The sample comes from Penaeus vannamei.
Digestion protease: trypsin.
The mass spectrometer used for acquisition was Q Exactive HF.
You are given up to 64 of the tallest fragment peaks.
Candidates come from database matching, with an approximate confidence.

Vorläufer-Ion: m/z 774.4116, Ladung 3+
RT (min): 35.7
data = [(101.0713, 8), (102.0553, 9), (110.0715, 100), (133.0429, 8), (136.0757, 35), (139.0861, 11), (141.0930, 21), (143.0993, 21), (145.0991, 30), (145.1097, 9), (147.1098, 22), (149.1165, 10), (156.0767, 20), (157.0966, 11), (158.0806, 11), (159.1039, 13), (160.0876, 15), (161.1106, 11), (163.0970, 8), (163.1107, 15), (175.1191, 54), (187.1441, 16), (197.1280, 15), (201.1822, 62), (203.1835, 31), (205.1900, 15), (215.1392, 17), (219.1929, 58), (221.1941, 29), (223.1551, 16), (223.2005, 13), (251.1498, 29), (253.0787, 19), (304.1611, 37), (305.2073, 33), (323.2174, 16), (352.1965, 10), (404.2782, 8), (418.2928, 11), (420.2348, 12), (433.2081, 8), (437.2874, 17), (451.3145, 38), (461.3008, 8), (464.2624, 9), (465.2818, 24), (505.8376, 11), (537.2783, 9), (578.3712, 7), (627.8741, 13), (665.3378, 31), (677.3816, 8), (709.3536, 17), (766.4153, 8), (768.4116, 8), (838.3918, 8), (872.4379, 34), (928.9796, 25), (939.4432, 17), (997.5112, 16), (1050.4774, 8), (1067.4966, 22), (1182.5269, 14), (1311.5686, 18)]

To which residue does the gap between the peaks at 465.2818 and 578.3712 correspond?
It works out to 113.0894, which fits leucine or isoleucine (L/I) (residue mass 113.0841).

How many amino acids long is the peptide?
The peptide has 16 residues.

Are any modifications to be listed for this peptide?
Yes. Modification entry: an iTRAQ 8-plex tag on K6.

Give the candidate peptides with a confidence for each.
ITLHLK(itraq8)EDQTEYLEER
Match probability: 99%

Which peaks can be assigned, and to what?
101.0713 [imm. Q], 102.0553 [imm. E], 110.0715 [imm. H], 136.0757 [imm. Y], 175.1191 [y1], 187.1441 [a2], 197.1280 [b2-H2O], 215.1392 [b2], 223.1551 [internal-LH-CO], 251.1498 [internal-LH], 304.1611 [y2], 352.1965 [internal-TLH], 433.2081 [y3], 437.2874 [a4], 465.2818 [b4], 505.8376 [b6 2+], 578.3712 [b5], 627.8741 [b8 2+], 677.3816 [internal-K(itraq8)ED], 709.3536 [y5], 768.4116 [precursor-H2O 3+], 838.3918 [y6], 872.4379 [y11 2+], 928.9796 [y12 2+], 939.4432 [y7], 997.5112 [y13 2+], 1050.4774 [y8-NH3], 1067.4966 [y8], 1182.5269 [y9], 1311.5686 [y10]

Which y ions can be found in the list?
y1, y2, y3, y5, y6, y7, y8, y9, y10, y11, y12 and y13.